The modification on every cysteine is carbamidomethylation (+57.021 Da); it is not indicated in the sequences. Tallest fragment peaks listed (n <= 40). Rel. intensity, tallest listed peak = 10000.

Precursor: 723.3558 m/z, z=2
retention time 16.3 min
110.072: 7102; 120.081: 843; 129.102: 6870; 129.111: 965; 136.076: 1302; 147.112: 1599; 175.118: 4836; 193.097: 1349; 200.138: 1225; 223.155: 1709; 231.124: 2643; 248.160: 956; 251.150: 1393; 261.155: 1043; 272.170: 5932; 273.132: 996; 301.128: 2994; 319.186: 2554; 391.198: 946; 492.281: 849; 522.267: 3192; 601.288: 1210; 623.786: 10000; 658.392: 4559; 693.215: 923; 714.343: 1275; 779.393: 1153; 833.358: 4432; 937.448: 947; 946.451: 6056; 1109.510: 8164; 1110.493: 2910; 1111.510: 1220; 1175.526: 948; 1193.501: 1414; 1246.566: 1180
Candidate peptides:
* AKHYLDESTEPR [confident, 99%]
Intensity explained: 60%; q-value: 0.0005; From protein: Cullin family profile domain-containing protein (100123007, A0A7M7HA55); Residues: 267-278; Organism: Nasonia vitripennis; Residues the ladder does not order: A1-K2, D6-E10
Explained peaks: {"immonium H": 110.072, "immonium R": 129.111, "immonium Y": 136.076, "y(1)": 175.118, "b(2)": 200.138, "y(2)": 272.170, "internal-HY-CO": 273.132, "internal-HY": 301.128, "b(3)-H2O": 319.186, "y(10)++": 623.786, "parent-H2O++": 714.343, "y(7)": 833.358, "y(8)": 946.451, "y(9)": 1109.510, "y(10)": 1246.566}

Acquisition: organism=Nasonia vitripennis. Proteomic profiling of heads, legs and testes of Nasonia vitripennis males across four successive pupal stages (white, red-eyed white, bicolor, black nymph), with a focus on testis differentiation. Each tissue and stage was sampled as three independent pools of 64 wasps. Enzyme used for proteolysis: trypsin. Measurements were performed with Q Exactive HF as the instrument.